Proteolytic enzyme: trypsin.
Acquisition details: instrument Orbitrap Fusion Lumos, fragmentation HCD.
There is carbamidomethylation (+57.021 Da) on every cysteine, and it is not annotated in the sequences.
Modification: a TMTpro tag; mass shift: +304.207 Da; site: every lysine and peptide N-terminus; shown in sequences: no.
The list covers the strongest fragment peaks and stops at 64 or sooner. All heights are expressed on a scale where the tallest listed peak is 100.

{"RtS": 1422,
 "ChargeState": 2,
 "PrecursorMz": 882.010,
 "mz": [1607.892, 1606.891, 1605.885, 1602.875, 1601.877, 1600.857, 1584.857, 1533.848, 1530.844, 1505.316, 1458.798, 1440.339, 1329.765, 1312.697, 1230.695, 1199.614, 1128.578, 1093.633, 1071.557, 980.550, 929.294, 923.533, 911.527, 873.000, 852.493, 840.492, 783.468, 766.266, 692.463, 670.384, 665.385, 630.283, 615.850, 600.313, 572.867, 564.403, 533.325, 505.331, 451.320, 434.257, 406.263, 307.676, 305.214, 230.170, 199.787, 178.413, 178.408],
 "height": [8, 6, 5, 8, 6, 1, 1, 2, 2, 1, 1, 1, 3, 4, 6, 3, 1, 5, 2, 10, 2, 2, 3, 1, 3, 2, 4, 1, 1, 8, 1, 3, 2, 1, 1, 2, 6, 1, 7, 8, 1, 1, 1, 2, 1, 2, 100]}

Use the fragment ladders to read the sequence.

A precursor at m/z 882.010 with charge 2+ means a neutral mass of 1762.005 Da.

y ions, from the C-terminus, starting at water plus a proton (19.018):
y1 451.320: +432.302 = K(+304.21)
y2 564.403: +113.083 = L/I
y? 692.463: +128.060 = possibly Q, or A + G (order not shown)
y? 852.493: +160.030 = C(+57.02)
y? 923.533: +71.040 = A
y? 980.550: +57.017 = G
y? 1093.633: +113.083 = L/I
y? 1230.695: +137.062 = H
y? 1329.765: +99.070 = V
Subtracting the last y ion from MH+: 433.25 = E with the terminal +304.21

b ladder, read from the N-terminal end, beginning with a proton (1.007):
b1 434.257: +433.250 = E with the terminal +304.21
b2 533.325: +99.068 = V
b3 670.384: +137.059 = H
b4 783.468: +113.084 = L/I
b5 840.492: +57.024 = G
b6 911.527: +71.035 = A
b7 1071.557: +160.030 = C(+57.02)
b8 1128.578: +57.021 = G
b9 1199.614: +71.036 = A
b10 1312.697: +113.083 = L/I
Difference between MH+ less water and the last b ion: 432.31 = K(+304.21)

The peptide in the match is EVHLGACGALK, at 1762.006 Da by calculation. Caveat: nothing in these steps tells L from I.

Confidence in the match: very high, 99%
Peak assignments: y7 = 980.550, b1 = 434.257, b3 = 670.384, y1 = 451.320, b2 = 533.325, y9 = 1230.695, y8 = 1093.633, b4 = 783.468, b10 = 1312.697, b6 = 911.527, y10 = 1329.765, y5 = 852.493, b9 = 1199.614, y2 = 564.403, b7 = 1071.557, y9++ = 615.850, b5 = 840.492, y6 = 923.533, y4 = 692.463, tag ion = 305.214, prec-H2O++ = 873.000, b8 = 1128.578, a1 = 406.263, b9++ = 600.313, y10++ = 665.385, a2 = 505.331